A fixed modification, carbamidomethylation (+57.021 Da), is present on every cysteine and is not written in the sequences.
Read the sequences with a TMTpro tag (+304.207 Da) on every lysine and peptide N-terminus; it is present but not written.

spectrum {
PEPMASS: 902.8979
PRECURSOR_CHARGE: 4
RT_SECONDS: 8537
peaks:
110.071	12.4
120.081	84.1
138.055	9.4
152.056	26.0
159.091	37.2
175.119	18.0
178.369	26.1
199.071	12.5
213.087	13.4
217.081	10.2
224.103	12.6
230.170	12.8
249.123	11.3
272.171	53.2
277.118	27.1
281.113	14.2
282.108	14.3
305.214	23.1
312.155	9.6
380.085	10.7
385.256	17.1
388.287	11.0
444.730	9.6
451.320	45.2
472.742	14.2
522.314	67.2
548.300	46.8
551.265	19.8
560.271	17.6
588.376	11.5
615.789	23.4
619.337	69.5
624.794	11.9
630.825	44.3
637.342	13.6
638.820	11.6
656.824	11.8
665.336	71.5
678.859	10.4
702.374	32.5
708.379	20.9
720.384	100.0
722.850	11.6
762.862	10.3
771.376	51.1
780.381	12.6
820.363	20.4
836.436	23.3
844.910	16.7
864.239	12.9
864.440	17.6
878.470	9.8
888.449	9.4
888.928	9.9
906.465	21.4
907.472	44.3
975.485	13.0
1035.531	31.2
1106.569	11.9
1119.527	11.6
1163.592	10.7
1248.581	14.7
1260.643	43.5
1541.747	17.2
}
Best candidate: GGEATWSGS[Phospho]EFEISFPDS[Phospho]PGAQAQADHLPR, low, 55%; GGEATWS[Phospho]GSEFEISFPDS[Phospho]PGAQAQADHLPR, low, 40%
Same sequence; the site is what is uncertain.
Protein match: Golgi reassembly-stacking protein 1 (Gorasp1, Q91X51)
Position in protein: 359-388
Organism: Mus musculus
Fragment matches (top candidate): 175.119: y1; 272.171: y2; 385.256: y3; 522.314: y4; 637.342: y5; 708.379: y6; 836.436: y7; 907.472: y8; 1035.531: y9; 1106.569: y10; 1163.592: y11; 1260.643: y12; 630.825: y12++; 820.363: y15++; 548.300: b3; 619.337: b4; 720.384: b5; 906.465: b6; 665.336: y13-H3PO4++; 722.850: y14-H3PO4++; 1541.747: y15-H3PO4; 771.376: y15-H3PO4++; 844.910: y16-H3PO4++; 702.374: b5-H2O; 888.449: b6-H2O; 975.485: b7-H2O; 1248.581: b10-H3PO4; 878.470: a6; 213.087: int(PD); 249.123: int(EF-CO); 277.118: int(EF); 380.085: int(PDS[Phospho]); 110.071: imm. H; 120.081: imm. F; 159.091: imm. W; 305.214: whole tag

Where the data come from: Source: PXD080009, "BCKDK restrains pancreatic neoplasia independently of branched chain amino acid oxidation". Species of origin: Mus musculus. Pancreas ground under liquid nitrogen, lysed with SDC, S-trap tryptic digestion, TMTpro 16-plex labelling, Fe-NTA phosphopeptide enrichment, nanoLC Orbitrap Fusion Lumos with FAIMS, DDA hrMS2. Digest: trypsin. The instrument in this experiment was Orbitrap Fusion Lumos; ions were fragmented by HCD.